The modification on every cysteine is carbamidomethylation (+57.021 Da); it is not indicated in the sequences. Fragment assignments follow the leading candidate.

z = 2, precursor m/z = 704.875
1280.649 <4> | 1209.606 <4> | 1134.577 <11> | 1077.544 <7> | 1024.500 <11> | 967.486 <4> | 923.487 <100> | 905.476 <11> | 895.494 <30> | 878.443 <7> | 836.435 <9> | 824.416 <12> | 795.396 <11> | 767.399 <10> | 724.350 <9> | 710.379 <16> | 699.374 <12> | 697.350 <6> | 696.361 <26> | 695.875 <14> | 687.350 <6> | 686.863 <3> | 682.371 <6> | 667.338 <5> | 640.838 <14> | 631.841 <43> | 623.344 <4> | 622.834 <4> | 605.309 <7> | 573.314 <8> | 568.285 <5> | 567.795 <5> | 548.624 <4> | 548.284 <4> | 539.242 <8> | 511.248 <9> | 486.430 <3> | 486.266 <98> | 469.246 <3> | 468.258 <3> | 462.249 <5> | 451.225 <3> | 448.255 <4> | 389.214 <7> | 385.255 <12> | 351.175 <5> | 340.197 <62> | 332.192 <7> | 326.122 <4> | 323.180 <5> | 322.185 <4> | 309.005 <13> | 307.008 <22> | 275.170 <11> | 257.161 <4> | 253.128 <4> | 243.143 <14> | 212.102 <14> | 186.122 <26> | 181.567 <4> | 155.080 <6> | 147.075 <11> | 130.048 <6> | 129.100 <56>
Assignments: 147.075 y_1, 275.170 y_2, 332.192 y_3, 389.214 y_4, 486.266 y_5, 699.374 y_8, 836.435 y_9, 967.486 y_10, 1024.500 y_11, 1209.606 y_13, 605.309 y_13++, 1280.649 y_14, 640.838 y_14++, 257.161 b_3, 385.255 b_4, 573.314 b_6, 710.379 b_7, 767.399 b_8, 824.416 b_9, 923.487 b_10, 462.249 b_10++, 1077.544 b_12, 1134.577 b_13, 567.795 b_13++, 631.841 b_14++, 130.048 y_1-NH3, 469.246 y_5-NH3, 568.285 y_12-NH3++, 905.476 b_10-H2O, 622.834 b_14-H2O++, 895.494 a_10, 695.875 precursor-H2O++, 696.361 precursor-NH3++, 155.080 internal PG, 186.122 internal GK, 212.102 internal PGG, 243.143 internal GKG, 340.197 internal PGGK, 351.175 internal HGGV
Top hit: KAGKGMHGGVPGGKQ (0.99)
Mods: none
Chemical formula: C59H101N21O17S
Monoisotopic mass: 1407.7405 Da
Share of listed intensity explained: 76%
Protein: Extracellular glycoprotein lacritin (LACRT, Q9GZZ8)
Observed mass: 1407.735 Da

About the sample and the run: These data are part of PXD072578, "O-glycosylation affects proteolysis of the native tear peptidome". organism=Homo sapiens. Experimental condition: material: tear fluid; extract: endogenous peptides (10 kDa filtrate). No protease digestion was performed before the peptides were measured. Precursors were fragmented using HCD; instrument: Orbitrap Eclipse.